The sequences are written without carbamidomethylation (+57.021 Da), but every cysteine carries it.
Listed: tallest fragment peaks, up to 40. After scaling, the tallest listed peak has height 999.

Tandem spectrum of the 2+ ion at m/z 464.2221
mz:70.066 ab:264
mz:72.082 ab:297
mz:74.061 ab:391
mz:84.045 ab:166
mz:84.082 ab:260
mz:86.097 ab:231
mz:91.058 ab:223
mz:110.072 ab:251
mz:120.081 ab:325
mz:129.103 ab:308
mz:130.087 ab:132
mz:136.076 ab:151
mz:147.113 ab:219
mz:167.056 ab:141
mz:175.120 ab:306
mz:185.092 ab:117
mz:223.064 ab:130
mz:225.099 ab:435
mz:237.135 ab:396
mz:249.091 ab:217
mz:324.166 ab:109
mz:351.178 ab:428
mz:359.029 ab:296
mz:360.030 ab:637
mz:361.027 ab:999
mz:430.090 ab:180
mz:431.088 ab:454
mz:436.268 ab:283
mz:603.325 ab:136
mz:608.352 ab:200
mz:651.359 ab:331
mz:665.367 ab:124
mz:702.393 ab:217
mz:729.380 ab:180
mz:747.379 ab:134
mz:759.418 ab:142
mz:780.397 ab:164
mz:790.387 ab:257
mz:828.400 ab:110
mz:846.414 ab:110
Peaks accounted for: 147.11 = y1, 651.36 = y5, 780.40 = y6, 129.10 = y1-H2O, 130.09 = y1-NH3, 249.09 = a2, 84.05 = imm E-H2O, 84.08 = imm K-NH3, 136.08 = imm Y
Match: M[Oxidation]ERYGQK (85%)
Modified residues: oxidation on M1; Chemical formula: C38H62N12O13S; Calculated mass: 926.4280 Da; Mass error: +1.8 ppm; Intensity explained: 19%; Order taken from the database: R3-Q6

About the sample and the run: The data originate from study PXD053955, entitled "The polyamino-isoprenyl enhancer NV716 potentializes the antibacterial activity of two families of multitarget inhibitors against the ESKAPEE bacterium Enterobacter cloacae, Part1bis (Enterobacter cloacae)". Species sampled: Enterobacter cloacae. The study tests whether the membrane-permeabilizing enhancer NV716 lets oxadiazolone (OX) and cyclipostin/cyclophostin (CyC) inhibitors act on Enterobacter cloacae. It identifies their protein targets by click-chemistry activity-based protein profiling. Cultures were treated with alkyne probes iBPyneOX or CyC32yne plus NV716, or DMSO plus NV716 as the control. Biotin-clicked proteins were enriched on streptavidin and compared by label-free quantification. Cells treated overnight with probe plus NV716 were bead-lysed, clicked to desthiobiotin-PEG3-azide and enriched on streptavidin. Proteins ran briefly into a NuPAGE gel and were trypsin digested. LC-MS/MS ran on a Q Exactive Plus with HCD, label-free quantification. Sample details: strain: ATCC 23355; material: cell lysate; extract: streptavidin enrichment of click-labelled proteins. The digesting enzyme was trypsin. Source instrument: Q Exactive Plus. Note that fragments of known charge are reported as if singly charged.